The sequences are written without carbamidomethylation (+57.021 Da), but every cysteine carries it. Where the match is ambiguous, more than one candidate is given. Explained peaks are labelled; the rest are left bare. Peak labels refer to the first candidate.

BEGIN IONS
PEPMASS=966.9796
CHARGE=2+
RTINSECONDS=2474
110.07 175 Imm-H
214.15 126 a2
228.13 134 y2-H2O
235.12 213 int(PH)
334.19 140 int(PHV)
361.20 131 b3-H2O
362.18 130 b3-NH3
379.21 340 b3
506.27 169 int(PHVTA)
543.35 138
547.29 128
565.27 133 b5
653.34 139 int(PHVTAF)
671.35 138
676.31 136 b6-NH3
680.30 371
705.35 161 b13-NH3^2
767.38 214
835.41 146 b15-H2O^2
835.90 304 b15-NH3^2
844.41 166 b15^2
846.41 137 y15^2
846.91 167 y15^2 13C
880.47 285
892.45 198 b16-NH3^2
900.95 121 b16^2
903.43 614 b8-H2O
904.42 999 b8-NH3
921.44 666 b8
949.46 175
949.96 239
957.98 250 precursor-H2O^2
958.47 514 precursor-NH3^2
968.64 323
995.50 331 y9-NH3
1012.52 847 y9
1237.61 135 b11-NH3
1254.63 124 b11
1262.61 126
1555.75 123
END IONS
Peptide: QIHGEQLDPHVTAFNLN
Est. probability: 90%
Modified residues: none; Chemical formula: C85H129N25O27; Calculated mass: 1931.9490 Da; Mass error: -2.2 ppm; Matched intensity: 78%; Cleavages seen: 7 of 16; Measured neutral mass: 1931.945 Da

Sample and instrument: The sample derives from Homo sapiens. Precursors were fragmented using HCD.